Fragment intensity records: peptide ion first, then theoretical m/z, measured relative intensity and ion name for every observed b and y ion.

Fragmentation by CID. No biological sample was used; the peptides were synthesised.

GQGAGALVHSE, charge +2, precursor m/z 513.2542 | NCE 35
148.0604 2 y1
186.0873 27 b2
235.0925 8 y2
243.1088 10 b3
314.1459 21 b4
371.1674 7 b5
372.1514 35 y3
396.2116 3 b9++
420.7141 8 y9++
439.7276 10 b10++
442.2045 18 b6
471.2198 33 y4
484.7434 67 y10++
555.2885 8 b7
584.3038 42 y5
654.3569 16 b8
655.3409 17 y6
712.3624 70 y7
783.3995 15 y8
791.4158 10 b9
840.4210 100 y9
878.4479 19 b10

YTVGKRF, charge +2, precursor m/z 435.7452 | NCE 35
166.0863 12 y1
254.1555 2 y4++
265.1183 32 b2
303.6897 43 y5++
322.1874 11 y2
353.2057 31 b6++
354.2136 43 y6++
364.1867 2 b3
421.2082 9 b4
450.2823 9 y3
507.3038 75 y4
549.3031 3 b5
606.3722 100 y5
705.4042 6 b6
707.4199 9 y6

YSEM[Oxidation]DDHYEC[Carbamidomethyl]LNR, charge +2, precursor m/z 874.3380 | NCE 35
289.1619 8 y2
380.1452 3 b3
402.2459 12 y3
496.2244 6 y7++
527.1806 5 b4
553.7378 8 y8++
562.2766 77 y4
593.7033 3 b9++
611.2513 6 y9++
642.2076 12 b5
673.7186 8 b10++
684.7690 50 y10++
691.3192 79 y5
749.2903 41 y11++
757.2345 21 b6
787.2821 2 b12++
792.8063 38 y12++
854.3825 98 y6
894.2934 26 b7
991.4414 100 y7
1057.3568 30 b8
1106.4684 61 y8
1186.3993 36 b9
1221.4954 35 y9
1346.4301 8 b10
1368.5308 8 y10
1459.5140 9 b11
1497.5734 2 y11
1573.5570 12 b12

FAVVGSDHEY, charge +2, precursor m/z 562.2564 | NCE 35
182.0812 11 y1
219.1128 35 b2
311.1237 1 y2
318.1812 47 b3
417.2496 25 b4
448.1827 4 y3
453.2036 18 y8++
471.7194 15 b9++
474.2711 6 b5
488.7222 2 y9++
650.2416 13 y5
707.2631 100 y6
806.3315 69 y7
813.3890 3 b8
905.4000 35 y8
942.4316 6 b9
976.4371 2 y9